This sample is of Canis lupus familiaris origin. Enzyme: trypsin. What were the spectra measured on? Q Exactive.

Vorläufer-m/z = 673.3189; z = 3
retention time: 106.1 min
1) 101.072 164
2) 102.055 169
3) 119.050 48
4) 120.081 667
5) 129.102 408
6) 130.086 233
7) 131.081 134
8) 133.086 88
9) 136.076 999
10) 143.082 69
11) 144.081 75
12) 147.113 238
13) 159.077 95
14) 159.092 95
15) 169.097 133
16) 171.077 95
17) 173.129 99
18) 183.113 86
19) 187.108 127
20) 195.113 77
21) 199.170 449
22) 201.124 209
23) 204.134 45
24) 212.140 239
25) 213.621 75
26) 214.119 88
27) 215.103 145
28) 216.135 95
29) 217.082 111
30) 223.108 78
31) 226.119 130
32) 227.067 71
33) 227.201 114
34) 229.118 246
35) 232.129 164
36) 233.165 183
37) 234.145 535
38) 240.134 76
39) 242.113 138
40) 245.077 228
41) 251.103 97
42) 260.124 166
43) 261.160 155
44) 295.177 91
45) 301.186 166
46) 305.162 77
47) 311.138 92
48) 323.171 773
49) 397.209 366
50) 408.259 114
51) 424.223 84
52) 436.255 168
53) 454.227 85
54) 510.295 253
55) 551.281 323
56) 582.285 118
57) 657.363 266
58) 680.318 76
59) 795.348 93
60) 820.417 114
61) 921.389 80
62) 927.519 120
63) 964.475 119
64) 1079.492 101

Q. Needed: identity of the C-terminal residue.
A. K (lysine).

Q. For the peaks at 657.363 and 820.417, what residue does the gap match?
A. The step is 163.054; tyrosine (Y) has residue mass 163.063 and matches it.

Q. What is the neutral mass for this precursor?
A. The calculation (m/z − 1.00728) × 3 returns 2016.935 Da.

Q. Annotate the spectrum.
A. y1 +K = 147.113 | y2 +S = 234.145 | y3 +Y = 397.209 | y4 +L = 510.295 | y5 +F = 657.363 | y6 +Y = 820.417 | y8 +GS = 964.475 | y9 +D = 1079.492 | b1 +[Carbamidomethyl]-T = 159.077 | b2 +T = 260.124 | b4 +PP = 454.227 | b5 +Q = 582.285 | y1-H2O = 129.102 | y1-NH3 = 130.086 | y2-H2O = 216.135 | b2-H2O = 242.113 | a1 = 131.081 | a2 = 232.129 | internal-PP = 195.113 | internal-LD-CO = 201.124 | internal-DE-CO = 217.082 | internal-SY-CO = 223.108 | internal-PQ = 226.119 | internal-DE-H2O = 227.067 | internal-LD = 229.118 | internal-FL-CO = 233.165 | internal-DE = 245.077 | internal-SY = 251.103 | internal-FL = 261.160 | internal-YF = 311.138 | internal-PPQ = 323.171 | internal-YFL = 424.223 | internal-PPQL = 436.255 | internal-PPQLD = 551.281 | Q immonium = 101.072 | E immonium = 102.055 | F immonium = 120.081 | Y immonium = 136.076

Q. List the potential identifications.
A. [Carbamidomethyl]-TTPPQLDEDGSYFLYSK (high)

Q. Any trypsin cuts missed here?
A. No missed sites.

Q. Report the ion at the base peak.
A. m/z 136.076 = Y immonium; the immonium ion of tyrosine.

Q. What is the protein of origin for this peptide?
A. Ig-like domain-containing protein (A0A8C0M9A5), residues 478 to 494 (shared; other genes: 11).